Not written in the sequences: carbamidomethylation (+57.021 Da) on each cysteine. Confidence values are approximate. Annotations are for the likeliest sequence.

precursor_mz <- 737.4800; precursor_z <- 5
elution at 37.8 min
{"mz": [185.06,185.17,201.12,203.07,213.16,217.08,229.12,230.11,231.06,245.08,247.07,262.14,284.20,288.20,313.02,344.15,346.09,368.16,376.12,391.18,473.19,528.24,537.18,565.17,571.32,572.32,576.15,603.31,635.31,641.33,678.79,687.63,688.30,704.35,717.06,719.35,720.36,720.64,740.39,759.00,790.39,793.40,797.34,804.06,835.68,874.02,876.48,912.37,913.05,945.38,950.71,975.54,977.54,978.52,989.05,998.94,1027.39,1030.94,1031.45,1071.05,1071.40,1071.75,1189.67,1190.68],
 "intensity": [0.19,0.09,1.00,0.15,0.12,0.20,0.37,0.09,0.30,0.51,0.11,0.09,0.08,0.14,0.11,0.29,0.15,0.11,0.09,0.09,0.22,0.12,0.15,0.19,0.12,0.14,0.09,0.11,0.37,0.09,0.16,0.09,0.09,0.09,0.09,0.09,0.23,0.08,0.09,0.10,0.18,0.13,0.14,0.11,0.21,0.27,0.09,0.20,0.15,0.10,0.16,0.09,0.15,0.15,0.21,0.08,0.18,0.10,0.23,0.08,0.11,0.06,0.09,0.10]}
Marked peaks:
262.14 y2+ +DK
391.18 y3+ +E
528.24 y4+ +H
641.33 y5+ +L
740.39 y6+ +V
635.31 y11++
1030.94 y18++
687.63 y18+++
720.64 y19+++ +V
759.00 y20+++ +D
797.34 y21+++ +D
835.68 y22+++ +D
874.02 y23+++ +D
912.37 y24+++ +D
950.71 y25+++ +D
989.05 y26+++ +D
1027.39 y27+++ +D
1071.05 y28+++ +M
229.12 b2+ +DL
344.15 b3+ +D
473.19 b4+ +E
603.31 y11-CH4SO++
998.94 y18-CH4SO++
201.12 a2+
185.17 int(VL-CO)
203.07 int(DD-CO)
213.16 int(VL)
217.08 int(DE-CO)
231.06 int(DD)
245.08 int(DE)
247.07 int(MD)
346.09 int(DDD)
376.12 int(DEM)
1031.45 y18++ M+1
Ranked matches: {"DLDEMDDDDDDDDVGDHDDDHPGM[Oxidation]EVVLHEDK": "near certain, 99%"}
Molecular formula: C145H211N39O70S2; Theoretical neutral mass: 3682.3591 Da; Precursor error: +1.2 ppm; Neutral mass: 3682.364 Da; Order not shown by the fragments: D1-L2, G15-H21, P22-V26, D31-K32

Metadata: Sample source (organism): Homo sapiens. Digestion enzyme: trypsin. Frag. method: HCD.